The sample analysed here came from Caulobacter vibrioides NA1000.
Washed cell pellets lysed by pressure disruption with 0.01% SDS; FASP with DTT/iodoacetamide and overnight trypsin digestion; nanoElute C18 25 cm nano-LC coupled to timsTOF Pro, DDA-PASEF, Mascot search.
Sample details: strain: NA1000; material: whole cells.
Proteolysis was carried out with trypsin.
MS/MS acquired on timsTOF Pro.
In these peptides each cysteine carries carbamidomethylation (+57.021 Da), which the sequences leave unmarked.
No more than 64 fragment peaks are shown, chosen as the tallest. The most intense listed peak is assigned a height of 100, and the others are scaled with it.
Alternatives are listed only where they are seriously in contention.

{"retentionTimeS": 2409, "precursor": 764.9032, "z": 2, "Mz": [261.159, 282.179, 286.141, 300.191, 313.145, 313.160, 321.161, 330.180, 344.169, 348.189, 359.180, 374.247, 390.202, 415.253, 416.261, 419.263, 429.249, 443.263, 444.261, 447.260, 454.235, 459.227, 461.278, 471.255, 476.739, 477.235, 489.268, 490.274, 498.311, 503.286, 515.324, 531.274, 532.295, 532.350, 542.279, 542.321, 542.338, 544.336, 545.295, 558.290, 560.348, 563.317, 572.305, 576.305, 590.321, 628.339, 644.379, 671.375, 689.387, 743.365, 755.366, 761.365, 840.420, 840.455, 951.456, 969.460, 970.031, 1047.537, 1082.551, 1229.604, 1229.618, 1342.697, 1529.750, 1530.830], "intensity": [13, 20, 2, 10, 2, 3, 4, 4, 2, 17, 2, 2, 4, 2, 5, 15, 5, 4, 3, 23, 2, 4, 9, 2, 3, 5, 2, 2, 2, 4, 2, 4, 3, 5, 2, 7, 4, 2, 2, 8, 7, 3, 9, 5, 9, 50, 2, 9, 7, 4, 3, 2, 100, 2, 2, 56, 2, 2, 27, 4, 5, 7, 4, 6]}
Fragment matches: y3 at 416.261, y5 at 628.339, y6 at 743.365, y7 at 840.420, y8 at 969.460, y9 at 1082.551, y10 at 1229.618, y11 at 1342.697, b3 at 300.191, b4 at 447.260, b5 at 560.348, b6 at 689.387, y8-H2O at 951.456, b3-H2O at 282.179, b4-H2O at 429.249, b5-H2O at 542.338, b6-H2O at 671.375, a4 at 419.263, a5 at 532.350, internal-LF at 261.159, internal-SLF-H2O at 330.180, internal-SLF at 348.189, internal-FIE at 390.202, internal-SLFI at 461.278, internal-LFIE at 503.286
Putative IDs: {"VSLFIEPDPDQIR": "confident, 99%"}
Modified residues: none; Formula: C69H109N17O22; Precursor error: -1.0 ppm; Matched intensity: 76%; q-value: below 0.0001; Protein: Pyridoxine 5'-phosphate synthase (pdxJ, B8H623)